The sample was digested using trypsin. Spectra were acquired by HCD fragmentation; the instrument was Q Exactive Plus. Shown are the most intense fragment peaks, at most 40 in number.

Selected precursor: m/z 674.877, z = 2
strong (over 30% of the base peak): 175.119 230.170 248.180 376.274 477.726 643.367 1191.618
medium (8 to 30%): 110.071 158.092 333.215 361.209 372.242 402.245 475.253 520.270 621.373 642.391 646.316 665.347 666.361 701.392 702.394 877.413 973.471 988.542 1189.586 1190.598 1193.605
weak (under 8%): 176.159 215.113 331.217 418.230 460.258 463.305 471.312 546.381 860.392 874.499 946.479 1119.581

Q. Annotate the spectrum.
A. 376.274 y1 +K[TMT6plex], 546.381 y3 +GI, 874.499 y6 +PAC[Carbamidomethyl], 988.542 y8 +GG, 361.209 b1 +[TMT6plex]-M, 418.230 b2 +G, 475.253 b3 +G, 860.392 b7, 973.471 b8 +I, 333.215 a1, 666.361 prec-NH3²⁺, 230.170 intact tag

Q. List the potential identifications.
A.
1. [TMT6plex]-MGGPAC[Carbamidomethyl]GIK[TMT6plex] (confidence 99%)

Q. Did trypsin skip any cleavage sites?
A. The peptide contains none.

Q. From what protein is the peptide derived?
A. Periplasmic heavy metal sensor (E8L03_18870, A0ABX6NJV0), residues 116 to 124; it is shared, with other genes numbering 1.

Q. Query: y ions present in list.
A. y1, y3, y6 and y8.